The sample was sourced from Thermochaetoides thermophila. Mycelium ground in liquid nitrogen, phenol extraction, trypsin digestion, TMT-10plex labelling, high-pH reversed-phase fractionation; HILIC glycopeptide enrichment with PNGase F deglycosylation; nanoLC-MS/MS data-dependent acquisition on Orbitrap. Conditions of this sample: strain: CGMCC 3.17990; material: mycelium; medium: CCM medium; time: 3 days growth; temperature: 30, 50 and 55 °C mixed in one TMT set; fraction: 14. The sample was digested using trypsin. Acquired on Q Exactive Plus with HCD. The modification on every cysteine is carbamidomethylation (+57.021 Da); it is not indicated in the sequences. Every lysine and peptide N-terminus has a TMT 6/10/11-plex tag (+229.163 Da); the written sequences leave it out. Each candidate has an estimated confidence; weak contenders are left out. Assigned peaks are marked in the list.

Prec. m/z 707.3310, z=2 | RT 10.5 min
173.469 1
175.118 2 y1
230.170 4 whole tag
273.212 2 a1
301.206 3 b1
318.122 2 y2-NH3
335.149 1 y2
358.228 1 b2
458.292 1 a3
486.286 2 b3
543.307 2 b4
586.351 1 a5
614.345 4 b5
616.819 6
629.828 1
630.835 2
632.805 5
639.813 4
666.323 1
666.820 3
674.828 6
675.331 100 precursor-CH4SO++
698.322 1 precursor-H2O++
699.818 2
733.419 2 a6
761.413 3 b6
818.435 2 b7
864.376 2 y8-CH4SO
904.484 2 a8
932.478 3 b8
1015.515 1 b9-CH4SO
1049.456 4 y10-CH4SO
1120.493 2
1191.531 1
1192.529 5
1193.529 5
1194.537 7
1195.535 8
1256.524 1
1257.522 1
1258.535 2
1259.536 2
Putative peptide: AGQGAFGNM[Oxidation]CR - probable
Formula: C54[13C]4H93N18[15N]O18S2 | Monoisotopic mass: 1412.6492 Da | Mass error: -1.2 ppm | Intensity explained: 69% | Bonds covered: 10 of 10 | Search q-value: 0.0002 | Protein match: 60S ribosomal protein L4-like protein (CTHT_0061540, G0SFC3)